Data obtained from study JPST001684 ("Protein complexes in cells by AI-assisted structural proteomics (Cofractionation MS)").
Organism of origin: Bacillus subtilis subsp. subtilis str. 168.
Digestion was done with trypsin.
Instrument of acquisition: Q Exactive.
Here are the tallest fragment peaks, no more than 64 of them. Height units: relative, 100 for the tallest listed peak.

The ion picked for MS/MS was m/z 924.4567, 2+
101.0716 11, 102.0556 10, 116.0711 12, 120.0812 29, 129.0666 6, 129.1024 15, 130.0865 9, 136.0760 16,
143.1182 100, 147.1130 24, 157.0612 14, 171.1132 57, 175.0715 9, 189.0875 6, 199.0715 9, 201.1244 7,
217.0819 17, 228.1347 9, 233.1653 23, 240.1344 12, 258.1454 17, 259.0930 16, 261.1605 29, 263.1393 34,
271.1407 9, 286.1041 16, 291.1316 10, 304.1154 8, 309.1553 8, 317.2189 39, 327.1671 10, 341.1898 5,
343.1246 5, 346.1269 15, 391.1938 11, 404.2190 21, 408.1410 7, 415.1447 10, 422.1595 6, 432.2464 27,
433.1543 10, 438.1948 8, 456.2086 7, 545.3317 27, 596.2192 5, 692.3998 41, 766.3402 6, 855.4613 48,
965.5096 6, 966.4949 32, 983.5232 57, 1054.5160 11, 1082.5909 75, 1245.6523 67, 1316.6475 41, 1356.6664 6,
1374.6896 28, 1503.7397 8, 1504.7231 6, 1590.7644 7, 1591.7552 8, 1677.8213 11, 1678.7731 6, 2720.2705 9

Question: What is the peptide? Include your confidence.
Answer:
  GISSEEYVQYFLDGLK (very high)

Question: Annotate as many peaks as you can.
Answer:
a2: 143.1182
y9: 1082.5909
y10: 1245.6523
y8: 983.5232
b2: 171.1132
y7: 855.4613
y6: 692.3998
y3: 317.2189
int. YV: 263.1393
y8-NH3: 966.4949
int. FL: 261.1605
imm(F): 120.0812
y11: 1374.6896
y4: 432.2464
y5: 545.3317
y1: 147.1130
int. FL-CO: 233.1653
b3: 258.1454
int. SE: 217.0819
int. SSE-H2O: 286.1041
int. EE: 259.0930
imm(Y): 136.0760
int. SEE: 346.1269
y1-H2O: 129.1024
int. SS-H2O: 157.0612
b3-H2O: 240.1344
imm(Q): 101.0716
int. SSEE: 433.1543
imm(E): 102.0556
b4-H2O: 327.1671
int. VQ: 228.1347
y1-NH3: 130.0865
int. SS: 175.0715
int. SE-H2O: 199.0715
y13 iso1: 1591.7552
y12: 1503.7397
int. SSE: 304.1154
int. IS: 201.1244
b5-H2O: 456.2086
y13: 1590.7644
y8-H2O: 965.5096
int. EEY: 422.1595
int. SE-CO: 189.0875

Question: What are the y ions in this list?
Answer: y1, y3, y4, y5, y6, y7, y8, y9, y10, y11, y12 and y13.

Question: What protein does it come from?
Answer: Uncharacterized oxidoreductase DltE (dltE, P39577), residues 203 to 218.